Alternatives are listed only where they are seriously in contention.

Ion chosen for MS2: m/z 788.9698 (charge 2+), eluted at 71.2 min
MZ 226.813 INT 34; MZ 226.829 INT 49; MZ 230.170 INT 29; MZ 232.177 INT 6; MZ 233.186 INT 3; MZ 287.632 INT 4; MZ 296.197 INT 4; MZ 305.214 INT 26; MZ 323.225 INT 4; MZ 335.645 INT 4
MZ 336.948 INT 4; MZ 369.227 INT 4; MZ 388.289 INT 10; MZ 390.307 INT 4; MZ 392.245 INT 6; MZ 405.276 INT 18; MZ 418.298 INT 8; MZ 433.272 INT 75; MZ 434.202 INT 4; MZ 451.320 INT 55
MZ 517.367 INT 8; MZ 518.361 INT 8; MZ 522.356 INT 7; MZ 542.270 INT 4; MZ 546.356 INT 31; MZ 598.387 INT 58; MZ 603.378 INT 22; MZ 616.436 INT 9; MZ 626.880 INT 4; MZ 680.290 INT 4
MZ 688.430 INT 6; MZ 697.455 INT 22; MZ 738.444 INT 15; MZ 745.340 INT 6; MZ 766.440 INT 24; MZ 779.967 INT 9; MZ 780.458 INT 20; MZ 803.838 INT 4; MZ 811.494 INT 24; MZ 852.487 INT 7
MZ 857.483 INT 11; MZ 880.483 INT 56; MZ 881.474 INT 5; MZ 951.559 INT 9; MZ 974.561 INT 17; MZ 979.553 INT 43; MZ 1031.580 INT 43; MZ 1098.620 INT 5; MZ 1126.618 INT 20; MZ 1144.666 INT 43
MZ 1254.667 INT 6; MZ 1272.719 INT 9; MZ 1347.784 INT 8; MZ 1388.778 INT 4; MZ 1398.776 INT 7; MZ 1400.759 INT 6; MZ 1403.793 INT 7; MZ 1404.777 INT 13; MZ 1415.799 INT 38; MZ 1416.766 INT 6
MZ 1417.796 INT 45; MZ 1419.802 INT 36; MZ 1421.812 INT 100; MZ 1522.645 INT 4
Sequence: [TMTpro]-QLGYNVFK[TMTpro]
Certainty: 0.99
Other candidates: none
PTMs: a TMTpro tag on the N-terminus and a TMTpro tag on K8; Elemental formula: C62[13C]14H119N13[15N]4O18; Calculated monoisotopic mass: 1575.9270 Da; Precursor mass error: -1.2 ppm; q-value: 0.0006; Neutral mass: 1575.925 Da; Order not fixed by the main ion series: none
Peak assignments:
MZ 226.813 INT 34 <none>; MZ 226.829 INT 49 <none>; MZ 230.170 INT 29 <none>; MZ 232.177 INT 6 <none>; MZ 233.186 INT 3 <none>; MZ 287.632 INT 4 <none>; MZ 296.197 INT 4 <none>; MZ 305.214 INT 26 <intact tag>; MZ 323.225 INT 4 <none>; MZ 335.645 INT 4 <none>
MZ 336.948 INT 4 <none>; MZ 369.227 INT 4 <none>; MZ 388.289 INT 10 <none>; MZ 390.307 INT 4 <none>; MZ 392.245 INT 6 <none>; MZ 405.276 INT 18 <a1>; MZ 418.298 INT 8 <none>; MZ 433.272 INT 75 <b1>; MZ 434.202 INT 4 <int(GYNV)>; MZ 451.320 INT 55 <y1>
MZ 517.367 INT 8 <none>; MZ 518.361 INT 8 <a2>; MZ 522.356 INT 7 <none>; MZ 542.270 INT 4 <none>; MZ 546.356 INT 31 <b2>; MZ 598.387 INT 58 <y2>; MZ 603.378 INT 22 <b3>; MZ 616.436 INT 9 <none>; MZ 626.880 INT 4 <none>; MZ 680.290 INT 4 <none>
MZ 688.430 INT 6 <none>; MZ 697.455 INT 22 <y3>; MZ 738.444 INT 15 <a4>; MZ 745.340 INT 6 <none>; MZ 766.440 INT 24 <b4>; MZ 779.967 INT 9 <precursor-H2O²⁺>; MZ 780.458 INT 20 <precursor-NH3²⁺>; MZ 803.838 INT 4 <none>; MZ 811.494 INT 24 <y4>; MZ 852.487 INT 7 <a5>
MZ 857.483 INT 11 <none>; MZ 880.483 INT 56 <b5>; MZ 881.474 INT 5 <none>; MZ 951.559 INT 9 <a6>; MZ 974.561 INT 17 <y5>; MZ 979.553 INT 43 <b6>; MZ 1031.580 INT 43 <y6>; MZ 1098.620 INT 5 <a7>; MZ 1126.618 INT 20 <b7>; MZ 1144.666 INT 43 <y7>
MZ 1254.667 INT 6 <none>; MZ 1272.719 INT 9 <none>; MZ 1347.784 INT 8 <none>; MZ 1388.778 INT 4 <none>; MZ 1398.776 INT 7 <none>; MZ 1400.759 INT 6 <none>; MZ 1403.793 INT 7 <none>; MZ 1404.777 INT 13 <none>; MZ 1415.799 INT 38 <none>; MZ 1416.766 INT 6 <none>
MZ 1417.796 INT 45 <none>; MZ 1419.802 INT 36 <none>; MZ 1421.812 INT 100 <none>; MZ 1522.645 INT 4 <none>

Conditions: The digestion used trypsin. Instrument for these spectra: Orbitrap Fusion Lumos.